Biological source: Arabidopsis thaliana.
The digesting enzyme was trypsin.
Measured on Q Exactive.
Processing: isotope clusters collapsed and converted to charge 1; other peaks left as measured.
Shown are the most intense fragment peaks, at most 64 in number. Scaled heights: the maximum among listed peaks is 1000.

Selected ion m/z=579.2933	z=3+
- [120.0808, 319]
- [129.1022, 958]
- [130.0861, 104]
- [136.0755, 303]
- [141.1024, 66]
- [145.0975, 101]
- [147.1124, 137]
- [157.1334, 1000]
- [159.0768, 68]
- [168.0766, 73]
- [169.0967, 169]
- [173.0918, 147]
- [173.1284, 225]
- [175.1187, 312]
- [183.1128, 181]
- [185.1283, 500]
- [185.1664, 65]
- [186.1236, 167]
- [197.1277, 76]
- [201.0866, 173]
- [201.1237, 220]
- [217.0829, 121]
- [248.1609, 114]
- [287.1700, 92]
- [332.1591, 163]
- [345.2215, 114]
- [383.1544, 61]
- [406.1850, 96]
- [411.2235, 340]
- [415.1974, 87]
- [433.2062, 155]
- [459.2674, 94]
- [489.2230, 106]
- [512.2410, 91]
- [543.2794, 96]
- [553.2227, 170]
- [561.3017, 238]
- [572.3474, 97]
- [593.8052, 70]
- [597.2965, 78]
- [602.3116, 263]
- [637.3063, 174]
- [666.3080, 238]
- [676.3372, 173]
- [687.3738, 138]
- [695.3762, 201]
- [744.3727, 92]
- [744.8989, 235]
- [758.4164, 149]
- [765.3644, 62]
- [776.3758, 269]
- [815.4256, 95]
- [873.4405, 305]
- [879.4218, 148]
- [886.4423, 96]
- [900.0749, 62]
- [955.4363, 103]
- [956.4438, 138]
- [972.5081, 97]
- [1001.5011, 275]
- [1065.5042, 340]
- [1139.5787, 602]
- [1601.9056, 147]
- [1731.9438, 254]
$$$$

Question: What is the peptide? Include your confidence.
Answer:
  ALAETGKWNVIM(+15.99)AC(+57.02)R: 0.99

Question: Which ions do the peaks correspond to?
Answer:
- a2, 157.1334
- y2 2+, 168.0766
- y1, 175.1187
- b2, 185.1283
- int TGK, 287.1700
- y3, 406.1850
- y4-CH4SO, 489.2230
- b6, 543.2794
- y4, 553.2227
- y9 2+, 597.2965
- y5-CH4SO, 602.3116
- y5, 666.3080
- y11 2+, 676.3372
- y13-CH4SO 2+, 744.3727
- y6, 765.3644
- y13 2+, 776.3758
- y7-CH4SO, 815.4256
- y7, 879.4218
- y8-CH4SO, 1001.5011
- y8, 1065.5042

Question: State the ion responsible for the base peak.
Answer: m/z 157.1334 is a2: the first 2 residues (AL), charge 1+, minus CO.

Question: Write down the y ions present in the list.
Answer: y1, y2, y3, y4, y5, y6, y7, y8, y9, y11 and y13.